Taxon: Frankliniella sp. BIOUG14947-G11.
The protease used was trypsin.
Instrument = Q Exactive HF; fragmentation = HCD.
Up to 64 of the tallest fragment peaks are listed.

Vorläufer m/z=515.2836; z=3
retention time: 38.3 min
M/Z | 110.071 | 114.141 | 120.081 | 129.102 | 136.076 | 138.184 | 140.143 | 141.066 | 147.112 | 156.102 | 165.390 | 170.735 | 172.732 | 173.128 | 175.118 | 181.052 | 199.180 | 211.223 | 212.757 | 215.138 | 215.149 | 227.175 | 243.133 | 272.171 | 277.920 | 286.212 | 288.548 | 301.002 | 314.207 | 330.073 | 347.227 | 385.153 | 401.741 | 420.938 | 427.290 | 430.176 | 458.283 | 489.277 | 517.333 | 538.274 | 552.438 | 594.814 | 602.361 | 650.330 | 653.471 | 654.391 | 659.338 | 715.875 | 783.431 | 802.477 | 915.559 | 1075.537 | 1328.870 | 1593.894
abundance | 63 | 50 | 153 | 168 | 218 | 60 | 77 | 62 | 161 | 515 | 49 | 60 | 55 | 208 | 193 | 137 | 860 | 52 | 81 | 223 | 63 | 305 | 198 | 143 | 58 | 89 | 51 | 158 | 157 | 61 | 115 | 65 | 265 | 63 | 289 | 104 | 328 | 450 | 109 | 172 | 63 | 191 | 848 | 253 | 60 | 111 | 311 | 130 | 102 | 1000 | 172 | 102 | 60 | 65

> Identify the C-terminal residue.
It is lysine (K).

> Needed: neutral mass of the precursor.
With 1.00728 as the proton mass, (m/z − 1.00728) × 3 = 1542.829 Da.

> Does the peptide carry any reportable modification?
Yes. Reportable: lactylation on K11.

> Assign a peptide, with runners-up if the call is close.
IIELYEEHGIK[+72.0211]K (probable, 90%)

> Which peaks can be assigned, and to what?
147.112 y_1
347.227 y_2
517.333 y_4
654.391 y_5
783.431 y_6
1075.537 y_8
538.274 y_8^2
594.814 y_9^2
659.338 y_10^2
715.875 y_11^2
227.175 b_2
129.102 y_1-18
650.330 y_10-18^2
199.180 a_2
110.071 imm. H
136.076 imm. Y

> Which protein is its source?
Transaldolase (LOC113213512, A0A6J1T482, Frankliniella occidentalis), residues 127 to 138 (not unique: other genes encoding it, 1).